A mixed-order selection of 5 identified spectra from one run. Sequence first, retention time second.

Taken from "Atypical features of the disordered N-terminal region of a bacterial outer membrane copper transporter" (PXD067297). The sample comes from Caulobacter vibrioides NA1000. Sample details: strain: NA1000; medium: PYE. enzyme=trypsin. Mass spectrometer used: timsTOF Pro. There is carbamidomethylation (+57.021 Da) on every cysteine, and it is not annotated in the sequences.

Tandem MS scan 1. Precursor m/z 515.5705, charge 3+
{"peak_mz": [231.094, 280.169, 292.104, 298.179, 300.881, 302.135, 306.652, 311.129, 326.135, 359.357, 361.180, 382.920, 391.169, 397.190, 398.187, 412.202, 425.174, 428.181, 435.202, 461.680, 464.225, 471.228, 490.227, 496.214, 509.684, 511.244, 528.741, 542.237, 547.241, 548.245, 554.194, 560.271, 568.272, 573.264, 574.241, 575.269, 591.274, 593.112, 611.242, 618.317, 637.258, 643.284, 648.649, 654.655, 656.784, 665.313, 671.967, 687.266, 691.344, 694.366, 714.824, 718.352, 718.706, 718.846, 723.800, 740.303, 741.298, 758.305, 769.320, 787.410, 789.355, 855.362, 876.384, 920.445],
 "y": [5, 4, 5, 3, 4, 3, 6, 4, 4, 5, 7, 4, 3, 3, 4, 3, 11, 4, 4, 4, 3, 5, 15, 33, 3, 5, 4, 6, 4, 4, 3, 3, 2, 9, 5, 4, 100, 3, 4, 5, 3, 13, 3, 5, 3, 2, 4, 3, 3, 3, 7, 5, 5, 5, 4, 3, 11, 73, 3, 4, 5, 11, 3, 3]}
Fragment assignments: 361.180 -> y3 +ADR; 490.227 -> y4 +E; 591.274 -> y5 +T; 425.174 -> b4; 496.214 -> b5 +A; 643.284 -> b6 +F; 758.305 -> b7 +D; 855.362 -> b8 +P; 428.181 -> b8^2+; 573.264 -> y5-H2O; 574.241 -> y5-NH3; 740.303 -> b7-H2O; 302.135 -> internal-TEA
Proposed sequence: DTHAAFDPVTEADR - 99%
Retention time: 26.1 min

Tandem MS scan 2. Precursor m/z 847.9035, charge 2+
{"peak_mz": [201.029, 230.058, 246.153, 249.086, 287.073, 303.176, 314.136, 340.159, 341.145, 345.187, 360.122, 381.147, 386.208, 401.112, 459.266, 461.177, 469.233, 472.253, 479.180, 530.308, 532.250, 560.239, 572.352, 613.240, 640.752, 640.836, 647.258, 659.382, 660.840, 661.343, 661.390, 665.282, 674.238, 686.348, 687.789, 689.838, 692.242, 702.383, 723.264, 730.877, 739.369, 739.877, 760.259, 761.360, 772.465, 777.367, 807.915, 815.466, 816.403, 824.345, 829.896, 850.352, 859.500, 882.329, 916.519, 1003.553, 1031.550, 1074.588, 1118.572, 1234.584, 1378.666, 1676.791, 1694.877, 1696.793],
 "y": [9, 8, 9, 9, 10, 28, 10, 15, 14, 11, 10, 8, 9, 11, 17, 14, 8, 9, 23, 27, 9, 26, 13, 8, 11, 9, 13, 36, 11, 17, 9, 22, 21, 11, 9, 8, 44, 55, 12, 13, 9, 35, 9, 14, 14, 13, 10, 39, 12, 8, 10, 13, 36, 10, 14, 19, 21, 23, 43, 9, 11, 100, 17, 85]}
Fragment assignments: 246.153 -> y2 +AR; 303.176 -> y3 +G; 530.308 -> y5 +NL; 702.383 -> y7 +TA; 815.466 -> y8 +L; 916.519 -> y9 +T; 1003.553 -> y10 +S; 1074.588 -> y11 +A; 1378.666 -> y14 +GSC; 689.838 -> y14^2+; 739.369 -> y15^2+ +V; 461.177 -> b5; 692.242 -> b7 +CA; 674.238 -> b7-H2O
Proposed sequence: GCVGSCASTLTANLGAR - 99%
Another precursor seems to contribute: M[Oxidation]TETVSGDSISLGQVR [z=2] - 459.266 -> y4; 479.180 -> b4; 572.352 -> y5; 659.382 -> y6; 665.282 -> b6; 772.465 -> y7; 859.500 -> y8; 1118.572 -> y11
Retention time: 31.0 min

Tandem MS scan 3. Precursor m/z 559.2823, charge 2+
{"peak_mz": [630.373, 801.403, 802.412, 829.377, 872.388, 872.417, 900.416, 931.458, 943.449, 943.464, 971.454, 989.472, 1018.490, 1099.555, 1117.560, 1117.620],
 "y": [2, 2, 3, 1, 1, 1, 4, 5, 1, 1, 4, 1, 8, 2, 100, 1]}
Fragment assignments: 630.373 -> y7; 802.412 -> y9 +GD; 931.458 -> y10 +E; 1018.490 -> y11 +S; 829.377 -> b9; 900.416 -> b10 +A; 971.454 -> b11 +A; 872.417 -> a10; 943.464 -> a11; 1117.560 -> p
Proposed sequence: VSEGDRGGAAAK - 99%
Retention time: 6.1 min

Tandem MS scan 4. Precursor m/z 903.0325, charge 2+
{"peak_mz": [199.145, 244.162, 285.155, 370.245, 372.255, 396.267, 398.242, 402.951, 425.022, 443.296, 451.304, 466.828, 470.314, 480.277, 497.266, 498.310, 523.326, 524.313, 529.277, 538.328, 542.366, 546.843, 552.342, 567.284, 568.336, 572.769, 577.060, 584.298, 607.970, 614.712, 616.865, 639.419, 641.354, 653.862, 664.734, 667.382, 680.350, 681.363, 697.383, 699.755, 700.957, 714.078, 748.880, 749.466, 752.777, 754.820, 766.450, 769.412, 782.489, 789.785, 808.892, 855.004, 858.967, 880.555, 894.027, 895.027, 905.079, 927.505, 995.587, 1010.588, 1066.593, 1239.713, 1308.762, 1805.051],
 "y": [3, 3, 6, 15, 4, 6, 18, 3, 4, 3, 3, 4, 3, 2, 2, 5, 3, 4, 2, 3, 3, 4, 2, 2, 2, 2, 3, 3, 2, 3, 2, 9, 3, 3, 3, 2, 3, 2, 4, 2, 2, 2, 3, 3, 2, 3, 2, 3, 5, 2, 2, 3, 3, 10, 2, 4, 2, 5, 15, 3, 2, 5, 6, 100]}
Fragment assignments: 244.162 -> y2 +PK; 372.255 -> y3 +K; 443.296 -> y4 +A; 542.366 -> y5 +V; 639.419 -> y6 +P; 880.555 -> y8 +IQ; 995.587 -> y9 +D; 1308.762 -> y12 +AEL; 285.155 -> b3 +VAN; 398.242 -> b4 +L; 568.336 -> b6 +VA; 697.383 -> b7 +E; 480.277 -> b5-NH3; 680.350 -> b7-NH3; 370.245 -> a4; 894.027 -> p-H2O^2+; 1805.051 -> p
Proposed sequence: VANLVAELDIQPVAKPK - 99%
Retention time: 42.3 min

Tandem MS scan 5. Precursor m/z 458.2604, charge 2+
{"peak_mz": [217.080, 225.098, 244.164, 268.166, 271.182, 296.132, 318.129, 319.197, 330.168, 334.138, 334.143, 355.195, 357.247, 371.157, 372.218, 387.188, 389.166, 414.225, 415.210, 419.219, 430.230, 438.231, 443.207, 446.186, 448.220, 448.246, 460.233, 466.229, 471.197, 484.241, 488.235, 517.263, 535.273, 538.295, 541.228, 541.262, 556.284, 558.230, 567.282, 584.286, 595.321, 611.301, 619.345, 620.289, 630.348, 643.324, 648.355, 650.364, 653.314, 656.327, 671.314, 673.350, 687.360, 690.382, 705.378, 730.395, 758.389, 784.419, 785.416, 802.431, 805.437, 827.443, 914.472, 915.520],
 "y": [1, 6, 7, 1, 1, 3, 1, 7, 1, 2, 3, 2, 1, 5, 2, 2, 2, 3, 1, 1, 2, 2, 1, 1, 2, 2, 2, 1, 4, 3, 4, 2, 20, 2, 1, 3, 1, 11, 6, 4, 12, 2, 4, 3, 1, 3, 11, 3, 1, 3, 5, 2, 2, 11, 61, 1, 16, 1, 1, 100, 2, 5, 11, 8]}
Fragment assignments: 319.197 -> y3 +TAK; 448.246 -> y4 +E; 535.273 -> y5 +S; 648.355 -> y6 +I; 705.378 -> y7 +G; 802.431 -> y8 +P; 268.166 -> b3 +LPG; 430.230 -> y4-H2O; 517.263 -> y5-H2O; 630.348 -> y6-H2O; 687.360 -> y7-H2O; 784.419 -> y8-H2O; 785.416 -> y8-NH3; 915.520 -> p; 217.080 -> internal-SE; 318.129 -> internal-SET; 330.168 -> internal-ISE; 355.195 -> internal-PGIS; 387.188 -> internal-GISE; 389.166 -> internal-SETA; 484.241 -> internal-PGISE
Proposed sequence: LPGISETAK - 99%
Another precursor seems to contribute: SHAFDLPK [z=2] - 225.098 -> b2; 244.164 -> y2; 357.247 -> y3; 443.207 -> b4; 558.230 -> b5; 619.345 -> y5; 671.314 -> b6; 690.382 -> y6; 827.443 -> y7
Retention time: 22.1 min